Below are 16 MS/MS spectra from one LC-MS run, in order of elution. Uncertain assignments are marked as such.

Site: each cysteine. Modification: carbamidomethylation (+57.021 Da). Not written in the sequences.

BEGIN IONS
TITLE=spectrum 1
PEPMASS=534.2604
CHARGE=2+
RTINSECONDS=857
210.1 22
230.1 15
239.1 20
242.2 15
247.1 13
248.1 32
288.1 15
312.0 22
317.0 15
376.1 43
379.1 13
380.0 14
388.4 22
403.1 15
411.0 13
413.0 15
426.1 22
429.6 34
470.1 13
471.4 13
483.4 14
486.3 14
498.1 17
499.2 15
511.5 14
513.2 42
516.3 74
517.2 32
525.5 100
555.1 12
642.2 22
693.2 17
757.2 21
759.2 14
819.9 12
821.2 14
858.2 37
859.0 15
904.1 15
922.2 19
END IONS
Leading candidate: no reliable match
Precursor neutral mass: 1066.506 Da

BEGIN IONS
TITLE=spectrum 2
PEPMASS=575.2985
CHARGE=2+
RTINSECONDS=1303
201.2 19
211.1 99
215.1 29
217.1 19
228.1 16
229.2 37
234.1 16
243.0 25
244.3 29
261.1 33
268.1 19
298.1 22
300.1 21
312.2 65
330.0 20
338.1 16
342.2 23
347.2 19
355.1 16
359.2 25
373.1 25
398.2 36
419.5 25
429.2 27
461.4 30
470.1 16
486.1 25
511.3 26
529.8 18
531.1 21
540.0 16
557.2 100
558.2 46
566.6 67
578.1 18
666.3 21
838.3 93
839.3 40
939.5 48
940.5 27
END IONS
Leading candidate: PLTPN[Deamidated]DIHNK
Confidence: good
Chemical formula: C50H80N14O17
Precursor mass error: -0.1 ppm
Organism: Bacillus subtilis
Precursor neutral mass: 1148.582 Da
Order not fixed by the main ion series: P1-L2, P4-D6, N9-K10
Assigned peaks:
261.1	y2
398.2	y3
511.3	y4
838.3	y7
939.5	y8
470.1	y8++
211.1	b2
312.2	b3
566.6	precursor-H2O++
839.3	y7 isotope
940.5	y8 isotope

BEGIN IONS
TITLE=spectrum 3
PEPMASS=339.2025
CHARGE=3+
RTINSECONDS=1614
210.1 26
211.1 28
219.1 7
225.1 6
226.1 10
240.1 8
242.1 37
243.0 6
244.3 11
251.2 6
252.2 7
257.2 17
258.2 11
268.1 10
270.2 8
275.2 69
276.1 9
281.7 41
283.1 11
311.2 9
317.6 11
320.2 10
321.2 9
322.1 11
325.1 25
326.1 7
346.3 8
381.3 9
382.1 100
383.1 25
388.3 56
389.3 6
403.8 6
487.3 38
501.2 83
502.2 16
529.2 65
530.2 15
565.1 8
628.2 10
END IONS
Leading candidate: QVD[Dehydrated]GFVIKK
Confidence: fair
Precursor neutral mass: 1014.586 Da
Assigned peaks:
275.2	y2
388.3	y3
487.3	y4
244.3	y4++
317.6	y5++
346.3	y6++
325.1	b3
382.1	b4
529.2	b5
628.2	b6
257.2	y2-H2O
383.1	b4 isotope
389.3	y3 isotope
530.2	b5 isotope

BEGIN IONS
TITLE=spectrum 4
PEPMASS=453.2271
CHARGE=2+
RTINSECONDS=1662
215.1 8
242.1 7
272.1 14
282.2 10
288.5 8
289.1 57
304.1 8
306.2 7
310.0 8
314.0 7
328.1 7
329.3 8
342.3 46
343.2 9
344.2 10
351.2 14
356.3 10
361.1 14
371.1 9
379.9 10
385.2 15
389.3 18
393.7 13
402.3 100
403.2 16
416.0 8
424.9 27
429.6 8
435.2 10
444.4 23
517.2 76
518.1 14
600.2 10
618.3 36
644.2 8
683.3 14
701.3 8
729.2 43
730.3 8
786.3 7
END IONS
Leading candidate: GFT[Dehydrated]TDIGGR
Confidence: fair
Lower-ranked matches: GFTT[Dehydrated]DIGGR (speculative)
The peaks do not settle the modification site.
Organism: Bacillus subtilis
Precursor neutral mass: 904.440 Da
Assigned peaks (top candidate):
289.1	y3
402.3	y4
517.2	y5
618.3	y6
701.3	y7
351.2	y7++
424.9	y8++
389.3	b4
215.1	y2-NH3
272.1	y3-NH3
683.3	y7-H2O
342.3	y7-H2O++
371.1	b4-H2O
361.1	a4
444.4	precursor-H2O++
403.2	y4 isotope
518.1	y5 isotope

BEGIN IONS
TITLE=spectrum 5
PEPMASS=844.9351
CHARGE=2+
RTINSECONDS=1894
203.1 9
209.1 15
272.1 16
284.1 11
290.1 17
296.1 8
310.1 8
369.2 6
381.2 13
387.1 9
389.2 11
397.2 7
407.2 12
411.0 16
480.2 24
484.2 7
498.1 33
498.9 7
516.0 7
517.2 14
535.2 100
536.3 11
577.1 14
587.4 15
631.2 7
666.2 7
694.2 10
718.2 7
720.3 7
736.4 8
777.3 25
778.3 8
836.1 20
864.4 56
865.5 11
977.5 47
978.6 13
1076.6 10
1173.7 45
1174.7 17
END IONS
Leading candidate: EPSDSPVLSGGKPGPHK
Confidence: firm
Chemical formula: C73H117N21O25
Precursor mass error: +1.6 ppm
Organism: Bacillus subtilis
Precursor neutral mass: 1687.856 Da
Order not fixed by the main ion series: E1-S5, G11-K12, P13-G14, H16-K17
Assigned peaks:
284.1	y2
381.2	y3
535.2	y5
720.3	y7
777.3	y8
389.2	y8++
864.4	y9
977.5	y10
1076.6	y11
1173.7	y12
587.4	y12++
516.0	b5
517.2	y5-H2O
209.1	b2-H2O
296.1	b3-H2O
411.0	b4-H2O
498.1	b5-H2O
836.1	precursor-H2O++
498.9	b5-H2O isotope
536.3	y5 isotope
778.3	y8 isotope
865.5	y9 isotope
978.6	y10 isotope
1174.7	y12 isotope

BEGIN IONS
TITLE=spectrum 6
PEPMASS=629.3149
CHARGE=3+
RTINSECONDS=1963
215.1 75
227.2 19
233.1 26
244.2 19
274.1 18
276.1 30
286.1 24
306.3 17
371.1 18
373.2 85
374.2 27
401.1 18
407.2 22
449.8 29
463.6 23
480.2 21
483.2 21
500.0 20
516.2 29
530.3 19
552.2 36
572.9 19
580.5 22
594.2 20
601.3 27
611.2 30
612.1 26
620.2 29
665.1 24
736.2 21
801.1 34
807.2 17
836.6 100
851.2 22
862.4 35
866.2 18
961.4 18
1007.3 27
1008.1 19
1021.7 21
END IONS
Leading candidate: TLASQGAHIAAVDYN[Deamidated]PEK
Confidence: tentative
Precursor neutral mass: 1884.923 Da
Assigned peaks:
276.1	y2
1007.3	y9
665.1	y12++
801.1	y15++
836.6	y16++
215.1	b2
286.1	b3
483.2	b5-H2O
611.2	b7-H2O
530.3	a6
601.3	a7
373.2	y3 or b4
1008.1	y9 isotope

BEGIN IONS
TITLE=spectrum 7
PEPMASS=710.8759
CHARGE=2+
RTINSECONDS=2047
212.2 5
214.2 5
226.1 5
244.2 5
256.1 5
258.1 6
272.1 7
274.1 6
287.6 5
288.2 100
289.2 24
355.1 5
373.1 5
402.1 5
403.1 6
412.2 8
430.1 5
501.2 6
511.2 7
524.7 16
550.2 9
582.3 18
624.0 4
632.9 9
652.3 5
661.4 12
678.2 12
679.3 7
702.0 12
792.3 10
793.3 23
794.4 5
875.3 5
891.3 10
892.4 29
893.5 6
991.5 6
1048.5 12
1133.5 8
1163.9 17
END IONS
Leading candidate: VGTDGVVN[Deamidated]KFDIR
Confidence: firm
Chemical formula: C62H101N17O21
Precursor mass error: +1.0 ppm
Organism: Bacillus subtilis
Precursor neutral mass: 1419.737 Da
Order not fixed by the main ion series: I12-R13
Assigned peaks:
288.2	y2
403.1	y3
550.2	y4
678.2	y5
793.3	y6
892.4	y7
991.5	y8
1048.5	y9
524.7	y9++
582.3	y10++
632.9	y11++
661.4	y12++
258.1	b3
373.1	b4
430.1	b5
1133.5	b11
875.3	y7-NH3
652.3	y12-H2O++
355.1	b4-H2O
412.2	b5-H2O
511.2	b6-H2O
402.1	a5
702.0	precursor-H2O++
679.3	y5 isotope
794.4	y6 isotope
893.5	y7 isotope

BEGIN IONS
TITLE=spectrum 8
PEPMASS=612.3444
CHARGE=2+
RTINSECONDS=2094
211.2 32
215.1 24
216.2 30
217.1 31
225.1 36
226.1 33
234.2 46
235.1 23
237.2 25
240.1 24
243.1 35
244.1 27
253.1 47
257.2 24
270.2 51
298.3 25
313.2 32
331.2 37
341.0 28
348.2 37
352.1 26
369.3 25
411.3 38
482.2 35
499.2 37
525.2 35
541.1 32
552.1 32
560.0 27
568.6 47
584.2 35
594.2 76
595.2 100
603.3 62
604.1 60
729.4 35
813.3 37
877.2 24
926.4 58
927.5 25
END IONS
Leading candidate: K[Butyryl]VINFGFNSK
Confidence: good
Chemical formula: C58H90N14O15
Precursor mass error: +2.6 ppm
Organism: Bacillus subtilis
Precursor neutral mass: 1222.674 Da
Order not fixed by the main ion series: K1-V2, S9-K10
Assigned peaks:
234.2	y2
348.2	y3
552.1	y5
813.3	y7
926.4	y8
298.3	b2
411.3	b3
525.2	b4
729.4	b6
270.2	a2
603.3	precursor-H2O++
927.5	y8 isotope

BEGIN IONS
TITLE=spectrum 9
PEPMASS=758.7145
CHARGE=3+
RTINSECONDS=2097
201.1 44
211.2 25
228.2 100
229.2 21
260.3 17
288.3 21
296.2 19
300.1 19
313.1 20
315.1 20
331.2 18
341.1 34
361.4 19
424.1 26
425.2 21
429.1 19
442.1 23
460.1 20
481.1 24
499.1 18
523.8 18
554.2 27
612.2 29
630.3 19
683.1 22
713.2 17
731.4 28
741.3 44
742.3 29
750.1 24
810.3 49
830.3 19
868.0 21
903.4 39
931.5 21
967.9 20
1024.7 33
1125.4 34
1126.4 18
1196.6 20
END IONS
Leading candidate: LNLEAN[Deamidated]HATLAGHTFEHELR
Confidence: good
Chemical formula: C99H152N30O32
Precursor mass error: +1.2 ppm
Organism: Bacillus subtilis
Precursor neutral mass: 2273.122 Da
Order not fixed by the main ion series: L1-N2, A5-N6, A8-L10, G12-H13, F15-E16, H17-E18, L19-R20
Assigned peaks:
288.3	y2
554.2	y4
830.3	y6
931.5	y7
1125.4	y9
1196.6	y10
741.3	y13++
810.3	y14++
903.4	y16++
967.9	y17++
228.2	b2
341.1	b3
211.2	b2-NH3
313.1	a3
683.1	y18+++ or y5
1126.4	y9 isotope

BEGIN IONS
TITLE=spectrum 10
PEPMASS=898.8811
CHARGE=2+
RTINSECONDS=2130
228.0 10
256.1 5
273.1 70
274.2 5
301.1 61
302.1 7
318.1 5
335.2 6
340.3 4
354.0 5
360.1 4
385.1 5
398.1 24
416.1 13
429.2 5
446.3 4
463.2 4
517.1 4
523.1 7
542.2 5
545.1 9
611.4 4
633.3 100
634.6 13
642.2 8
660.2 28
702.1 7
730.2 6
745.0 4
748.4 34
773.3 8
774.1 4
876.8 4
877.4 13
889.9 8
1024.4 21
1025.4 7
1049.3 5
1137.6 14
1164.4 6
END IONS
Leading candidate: HYDEDIFEN[Deamidated]GIQCR
Confidence: firm
Chemical formula: C76H109N21O28S
Precursor mass error: +0.3 ppm
Organism: Bacillus subtilis
Precursor neutral mass: 1795.748 Da
Order not fixed by the main ion series: H1-Y2, G10-I11, C13-R14
Assigned peaks:
335.2	y2
463.2	y3
633.3	y5
748.4	y6
877.4	y7
1024.4	y8
1137.6	y9
301.1	b2
416.1	b3
545.1	b4
660.2	b5
773.3	b6
1049.3	b8
1164.4	b9
318.1	y2-NH3
446.3	y3-NH3
398.1	b3-H2O
642.2	b5-H2O
273.1	a2
517.1	a4
889.9	precursor-H2O++
774.1	b6 isotope
1025.4	y8 isotope

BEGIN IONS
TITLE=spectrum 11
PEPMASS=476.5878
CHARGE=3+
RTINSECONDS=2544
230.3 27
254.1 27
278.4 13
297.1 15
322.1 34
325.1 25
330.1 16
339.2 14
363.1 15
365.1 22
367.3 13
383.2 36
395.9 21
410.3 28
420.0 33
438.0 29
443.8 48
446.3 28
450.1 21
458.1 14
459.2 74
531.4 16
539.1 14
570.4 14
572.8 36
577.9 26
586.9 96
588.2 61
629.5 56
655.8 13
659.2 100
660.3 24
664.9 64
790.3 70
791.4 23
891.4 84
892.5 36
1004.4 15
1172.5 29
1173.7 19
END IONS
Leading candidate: VALT[Dehydrated]GLTMAEHFR
Confidence: good
Chemical formula: C64H102N18O17S
Precursor mass error: +1.7 ppm
Organism: Bacillus subtilis
Precursor neutral mass: 1426.742 Da
Order not fixed by the main ion series: F12-R13
Assigned peaks:
322.1	y2
459.2	y3
230.3	y3++
588.2	y4
659.2	y5
790.3	y6
395.9	y6++
891.4	y7
446.3	y7++
1004.4	y8
531.4	y9++
572.8	y10++
629.5	y11++
420.0	y11+++
664.9	y12++
443.8	y12+++
367.3	b4
655.8	y12-H2O++
339.2	a4
660.3	y5 isotope
791.4	y6 isotope
892.5	y7 isotope

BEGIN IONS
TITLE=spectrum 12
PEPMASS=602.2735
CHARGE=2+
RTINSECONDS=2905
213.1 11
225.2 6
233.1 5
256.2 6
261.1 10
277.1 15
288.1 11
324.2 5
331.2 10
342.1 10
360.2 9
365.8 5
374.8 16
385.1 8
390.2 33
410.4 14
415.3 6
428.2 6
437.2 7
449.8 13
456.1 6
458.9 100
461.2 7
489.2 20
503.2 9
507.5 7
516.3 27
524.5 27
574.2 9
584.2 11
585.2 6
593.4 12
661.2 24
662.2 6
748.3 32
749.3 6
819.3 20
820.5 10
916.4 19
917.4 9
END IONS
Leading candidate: GDDPASHSYVR
Confidence: firm
Chemical formula: C50H74N16O19
Precursor mass error: +0.7 ppm
Organism: Bacillus subtilis
Precursor neutral mass: 1202.532 Da
Order not fixed by the main ion series: G1-D2, H7-S8, Y9-R11
Assigned peaks:
437.2	y3
661.2	y5
331.2	y5++
748.3	y6
374.8	y6++
819.3	y7
410.4	y7++
916.4	y8
458.9	y8++
516.3	y9++
288.1	b3
385.1	b4
456.1	b5
256.2	y2-H2O
365.8	y6-H2O++
449.8	y8-H2O++
428.2	a5
593.4	precursor-H2O++
820.5	y7 isotope
917.4	y8 isotope

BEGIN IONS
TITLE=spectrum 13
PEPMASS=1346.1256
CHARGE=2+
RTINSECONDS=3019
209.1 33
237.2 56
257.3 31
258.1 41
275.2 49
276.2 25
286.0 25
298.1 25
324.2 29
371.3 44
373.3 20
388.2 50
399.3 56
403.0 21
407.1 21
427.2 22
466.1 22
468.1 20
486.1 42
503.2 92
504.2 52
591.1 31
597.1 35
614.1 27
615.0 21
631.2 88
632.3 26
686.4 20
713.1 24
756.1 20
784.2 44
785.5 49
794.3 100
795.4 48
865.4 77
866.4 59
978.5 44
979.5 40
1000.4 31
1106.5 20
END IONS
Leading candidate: ESSLSEWQAM[Oxidation]FSANQLAYQDIQK as its M+1 isotope
Confidence: fair
Precursor neutral mass: 2690.237 Da (M+1 peak)
Assigned peaks:
275.2	y2
388.2	y3
503.2	y4
631.2	y5
794.3	y6
865.4	y7
978.5	y8
1106.5	y9
286.0	b3-H2O
1000.4	b9-H2O
632.3	y5 isotope
795.4	y6 isotope

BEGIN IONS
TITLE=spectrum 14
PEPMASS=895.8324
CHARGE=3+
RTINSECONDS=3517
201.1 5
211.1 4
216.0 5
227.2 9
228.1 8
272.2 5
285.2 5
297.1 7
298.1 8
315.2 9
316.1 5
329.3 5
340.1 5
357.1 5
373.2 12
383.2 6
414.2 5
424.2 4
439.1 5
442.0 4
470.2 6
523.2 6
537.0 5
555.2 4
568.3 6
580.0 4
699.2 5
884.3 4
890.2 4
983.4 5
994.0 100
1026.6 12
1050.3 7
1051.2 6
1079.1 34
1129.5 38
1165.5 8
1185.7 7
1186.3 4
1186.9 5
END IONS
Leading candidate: VSQLTGIPLSIFSVGPDRSQTNVLR as its M+1 isotope
Confidence: tentative
Lower-ranked matches: VSQLTGIPLSIFSVGPDRSQTN[Deamidated]VLR (speculative); VSQLTGIPLSIFSVGPDRSQ[Deamidated]TNVLR (speculative)
A deamidated peptide is hard to tell from a heavier isotope of the unmodified one.
Organism: Bacillus subtilis
Precursor neutral mass: 2684.475 Da (M+1 peak)
Assigned peaks (top candidate):
994.0	y18++
1050.3	y19++
1079.1	y20++
1129.5	y21++
315.2	b3
699.2	b7
297.1	b3-H2O
298.1	b3-NH3
568.3	b6-H2O

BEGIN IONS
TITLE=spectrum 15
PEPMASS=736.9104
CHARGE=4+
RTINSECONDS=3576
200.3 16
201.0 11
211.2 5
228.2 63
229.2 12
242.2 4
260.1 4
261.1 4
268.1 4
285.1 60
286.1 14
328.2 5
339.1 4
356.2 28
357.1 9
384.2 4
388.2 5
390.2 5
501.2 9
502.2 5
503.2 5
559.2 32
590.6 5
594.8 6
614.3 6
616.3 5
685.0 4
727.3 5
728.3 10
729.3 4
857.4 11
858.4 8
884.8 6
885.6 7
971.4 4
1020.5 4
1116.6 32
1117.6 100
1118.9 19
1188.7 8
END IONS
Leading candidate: RPSLIAVTQLTSTSEQIMKDELLIEK as its M+1 isotope
Confidence: tentative
Precursor neutral mass: 2943.612 Da (M+1 peak)
Assigned peaks:
685.0	b13++
857.4	b16++
727.3	y6-NH3
728.3	b14++ or b20-H2O+++

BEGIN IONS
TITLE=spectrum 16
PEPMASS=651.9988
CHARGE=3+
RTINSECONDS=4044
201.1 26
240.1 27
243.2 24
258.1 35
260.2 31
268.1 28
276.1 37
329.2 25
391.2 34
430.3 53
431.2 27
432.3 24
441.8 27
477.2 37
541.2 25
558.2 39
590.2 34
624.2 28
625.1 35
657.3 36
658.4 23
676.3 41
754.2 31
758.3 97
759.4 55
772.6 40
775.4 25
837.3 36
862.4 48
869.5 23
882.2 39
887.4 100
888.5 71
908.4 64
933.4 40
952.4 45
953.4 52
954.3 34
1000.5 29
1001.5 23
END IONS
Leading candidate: FQDYAEQALETVQGLLK as its M+1 isotope
Confidence: tentative
Lower-ranked matches: FQDYAEQ[Deamidated]ALETVQGLLK (speculative); FQDYAEQALETVQ[Deamidated]GLLK (speculative)
Precursor neutral mass: 1952.975 Da (M+1 peak)
Assigned peaks (top candidate):
260.2	y2
430.3	y4
558.2	y5
657.3	y6
329.2	y6++
758.3	y7
887.4	y8
1000.5	y9
276.1	b2
391.2	b3
625.1	b5
754.2	b6
882.2	b7
441.8	b7++
953.4	b8
477.2	b8++
243.2	y2-NH3
541.2	y5-NH3
759.4	y7 isotope
888.5	y8 isotope
954.3	b8 isotope
1001.5	y9 isotope

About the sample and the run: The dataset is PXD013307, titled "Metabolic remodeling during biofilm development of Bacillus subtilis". Sample: Bacillus subtilis subsp. subtilis NCIB 3610 = ATCC 6051 = DSM 10. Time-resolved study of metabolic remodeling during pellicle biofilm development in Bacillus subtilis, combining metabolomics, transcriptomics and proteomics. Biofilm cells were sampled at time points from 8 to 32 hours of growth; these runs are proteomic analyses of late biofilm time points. Recorded for this sample: strain: NCIB 3610; material: pellicle biofilm cells; time: 28 h. The digestion used trypsin. The fragmentation method was HCD. Expect fragment mass errors of up to 0.5 m/z.